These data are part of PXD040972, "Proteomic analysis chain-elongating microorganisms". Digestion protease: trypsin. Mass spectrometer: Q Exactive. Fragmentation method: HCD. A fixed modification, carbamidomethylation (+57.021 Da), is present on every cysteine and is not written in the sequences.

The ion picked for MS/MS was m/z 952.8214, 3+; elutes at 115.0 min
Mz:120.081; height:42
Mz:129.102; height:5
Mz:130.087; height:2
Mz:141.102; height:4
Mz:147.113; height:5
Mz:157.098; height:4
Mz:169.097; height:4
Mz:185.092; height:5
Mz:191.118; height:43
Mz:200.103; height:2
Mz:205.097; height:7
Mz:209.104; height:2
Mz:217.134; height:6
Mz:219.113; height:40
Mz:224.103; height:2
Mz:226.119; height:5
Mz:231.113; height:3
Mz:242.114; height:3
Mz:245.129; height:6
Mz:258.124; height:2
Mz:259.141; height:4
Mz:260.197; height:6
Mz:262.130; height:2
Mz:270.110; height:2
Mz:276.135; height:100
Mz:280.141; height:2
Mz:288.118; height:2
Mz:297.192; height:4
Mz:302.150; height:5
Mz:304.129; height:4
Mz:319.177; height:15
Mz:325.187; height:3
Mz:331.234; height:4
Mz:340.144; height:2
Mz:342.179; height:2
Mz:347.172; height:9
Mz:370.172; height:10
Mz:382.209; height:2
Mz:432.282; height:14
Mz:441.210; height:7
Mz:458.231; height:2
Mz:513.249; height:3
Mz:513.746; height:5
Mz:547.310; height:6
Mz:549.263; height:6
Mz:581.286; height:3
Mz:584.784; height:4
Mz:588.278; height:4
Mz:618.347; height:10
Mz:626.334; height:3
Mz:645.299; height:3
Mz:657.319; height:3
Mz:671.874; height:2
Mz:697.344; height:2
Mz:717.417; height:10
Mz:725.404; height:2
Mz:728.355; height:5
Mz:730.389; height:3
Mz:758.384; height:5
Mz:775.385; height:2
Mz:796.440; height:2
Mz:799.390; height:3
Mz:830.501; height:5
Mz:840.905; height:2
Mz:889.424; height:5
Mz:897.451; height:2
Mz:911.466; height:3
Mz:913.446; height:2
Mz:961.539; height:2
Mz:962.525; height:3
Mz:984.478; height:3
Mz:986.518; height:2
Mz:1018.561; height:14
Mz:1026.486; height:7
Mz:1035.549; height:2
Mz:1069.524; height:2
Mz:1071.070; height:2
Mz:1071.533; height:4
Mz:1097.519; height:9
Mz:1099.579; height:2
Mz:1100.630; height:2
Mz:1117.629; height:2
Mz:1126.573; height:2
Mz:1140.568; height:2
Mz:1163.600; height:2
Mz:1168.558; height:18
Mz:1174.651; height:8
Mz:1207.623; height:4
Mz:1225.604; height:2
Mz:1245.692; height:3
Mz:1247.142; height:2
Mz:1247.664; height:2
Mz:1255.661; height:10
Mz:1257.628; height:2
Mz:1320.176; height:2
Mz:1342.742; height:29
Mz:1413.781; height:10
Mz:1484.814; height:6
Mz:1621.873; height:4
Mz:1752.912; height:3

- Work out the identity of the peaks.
  120.081: imm F, 129.102: y1-H2O, 130.087: y1-NH3, 141.102: internal AP-CO, 147.113: y1, 157.098: internal GV, 169.097: internal AP, 185.092: internal PS, 191.118: a2, 200.103: internal QA, 205.097: internal FG, 209.104: internal HA, 219.113: b2, 224.103: internal PSG-H2O, 226.119: internal GAP, 242.114: internal PSG, 258.124: b3-H2O, 260.197: y2, 270.110: internal ADT-H2O, 276.135: b3, 280.141: internal HAA, 288.118: internal ADT, 319.177: a4, 325.187: internal PAGV, 331.234: y3, 340.144: internal MHA, 347.172: b4, 370.172: internal PSGQ, 382.209: internal PAGVG, 432.282: y4, 441.210: internal PSGQA, 513.249: b6-H2O, 547.310: y5, 588.278: b7, 618.347: y6, 671.874: y14^2, 717.417: y7, 830.501: y8, 961.539: y9, 1018.561: y10, 1035.549: y21^2, 1071.070: y22^2, 1117.629: y11, 1126.573: y23-NH3^2, 1163.600: y24^2, 1174.651: y12, 1245.692: y13, 1247.142: y26-NH3^2, 1255.661: y26^2, 1342.742: y14, 1413.781: y15, 1484.814: y16, 1621.873: y17, 1752.912: y18

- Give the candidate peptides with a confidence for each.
  AFGAPSGQAFGIMHAAPAGVGMIVADTALK (high)

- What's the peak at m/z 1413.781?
  m/z 1413.781: y15, the last 15 residues (APAGVGMIVADTALK), charge 1+.

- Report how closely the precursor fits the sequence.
  The deviation from the calculated m/z of 952.8227 is -1.4 ppm.

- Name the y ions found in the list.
  y1, y2, y3, y4, y5, y6, y7, y8, y9, y10, y11, y12, y13, y14, y15, y16, y17, y18, y21, y22, y24 and y26.